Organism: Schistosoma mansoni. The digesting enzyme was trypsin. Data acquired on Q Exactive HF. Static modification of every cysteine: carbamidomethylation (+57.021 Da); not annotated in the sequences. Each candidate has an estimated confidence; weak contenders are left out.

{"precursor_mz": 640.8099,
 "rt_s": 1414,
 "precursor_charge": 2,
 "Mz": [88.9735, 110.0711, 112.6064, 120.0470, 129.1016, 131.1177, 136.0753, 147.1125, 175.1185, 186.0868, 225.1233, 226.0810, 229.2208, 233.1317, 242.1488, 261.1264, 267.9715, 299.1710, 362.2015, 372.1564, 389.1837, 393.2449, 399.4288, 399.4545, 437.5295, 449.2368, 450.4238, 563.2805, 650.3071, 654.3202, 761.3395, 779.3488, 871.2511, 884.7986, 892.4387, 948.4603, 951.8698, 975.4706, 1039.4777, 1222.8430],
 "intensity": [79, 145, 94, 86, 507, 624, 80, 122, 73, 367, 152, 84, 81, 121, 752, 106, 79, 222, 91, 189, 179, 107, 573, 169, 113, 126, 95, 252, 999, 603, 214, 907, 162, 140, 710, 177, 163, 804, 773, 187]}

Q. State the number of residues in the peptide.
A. Length: 12 residues.

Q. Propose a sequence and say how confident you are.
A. LQM(+15.99)LESGGSTNK
Certainty: 0.99
Other candidates: nothing close

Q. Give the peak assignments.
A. y1 at 147.1125 | y3 at 362.2015 | y4 at 449.2368 | y6 at 563.2805 | y7 at 650.3071 | y8 at 779.3488 | y9 at 892.4387 | y10 at 1039.4777 | b2 at 242.1488 | b3 at 389.1837 | y1-H2O at 129.1016 | y8-H2O at 761.3395 | y10-CH4SO at 975.4706 | b2-NH3 at 225.1233 | b3-NH3 at 372.1564 | internal M(+15.99)L-CO at 233.1317 | internal M(+15.99)L at 261.1264

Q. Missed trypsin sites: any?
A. Zero.

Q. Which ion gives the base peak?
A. The peak at m/z 650.3071 is y7: the last 7 residues (SGGSTNK), charge 1+.

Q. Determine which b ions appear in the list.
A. b2 and b3.